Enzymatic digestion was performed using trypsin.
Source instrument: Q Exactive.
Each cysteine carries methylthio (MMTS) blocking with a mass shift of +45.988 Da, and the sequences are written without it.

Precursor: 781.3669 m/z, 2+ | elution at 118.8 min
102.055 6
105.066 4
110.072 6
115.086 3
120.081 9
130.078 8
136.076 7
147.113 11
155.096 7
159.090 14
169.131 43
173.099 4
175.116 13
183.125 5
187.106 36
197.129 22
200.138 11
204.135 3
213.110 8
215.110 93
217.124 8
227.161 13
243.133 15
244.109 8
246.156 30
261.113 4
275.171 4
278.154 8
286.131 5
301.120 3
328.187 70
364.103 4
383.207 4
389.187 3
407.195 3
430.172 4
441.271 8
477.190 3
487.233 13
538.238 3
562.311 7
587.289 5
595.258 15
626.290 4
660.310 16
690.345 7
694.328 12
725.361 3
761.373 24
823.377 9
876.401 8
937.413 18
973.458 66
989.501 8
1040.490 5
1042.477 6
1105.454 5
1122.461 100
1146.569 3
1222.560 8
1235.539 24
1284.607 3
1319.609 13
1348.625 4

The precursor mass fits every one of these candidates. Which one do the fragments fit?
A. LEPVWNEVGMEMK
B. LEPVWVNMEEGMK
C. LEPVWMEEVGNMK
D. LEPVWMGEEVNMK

Option: A; peptide: LEPVWNEVGMEMK.

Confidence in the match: probable
Fragment annotation:
937.413  y8
660.310  y11²⁺
243.133  b2
595.258  y5
159.090  Imm-W
1319.609  y11
694.328  y6
147.113  y1
823.377  y7
1222.560  y10
278.154  y2
102.055  Imm-E
407.195  y3
389.187  y3-H2O
1284.607  b11
538.238  y4